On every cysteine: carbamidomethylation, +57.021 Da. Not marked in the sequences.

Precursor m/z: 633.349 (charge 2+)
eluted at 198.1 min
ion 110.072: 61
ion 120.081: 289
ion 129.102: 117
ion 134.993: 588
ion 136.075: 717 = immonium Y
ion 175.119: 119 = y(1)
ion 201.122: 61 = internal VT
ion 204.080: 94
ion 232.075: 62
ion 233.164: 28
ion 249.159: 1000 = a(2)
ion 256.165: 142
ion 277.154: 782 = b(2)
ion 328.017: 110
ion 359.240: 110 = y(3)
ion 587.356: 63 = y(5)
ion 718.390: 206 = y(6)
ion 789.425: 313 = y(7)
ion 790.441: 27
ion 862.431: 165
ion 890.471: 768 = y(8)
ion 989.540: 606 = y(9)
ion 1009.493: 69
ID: YLVTAMIDLAR
Match confidence: 99%
PTMs: none; Chemical formula: C57H96N14O16S; Calculated monoisotopic mass: 1264.6849 Da; Intensity explained: 73%; Backbone bonds with an ion: 7 of 10; Protein's organism: Pseudomonas putida; Measured neutral mass: 1264.683 Da; Stretches of unproven order: Y1-L2, I7-D8, L9-A10

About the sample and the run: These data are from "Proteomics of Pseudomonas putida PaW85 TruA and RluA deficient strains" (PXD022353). Source species: Pseudomonas putida KT2440. Conditions of this sample: strain: PaW85 (KT2440 isogenic); material: whole cells; genotype: wild type; medium: M9 glucose + casamino acids; time: mid-log phase. Enzymatic digestion was performed using trypsin. Recorded on LTQ Orbitrap XL.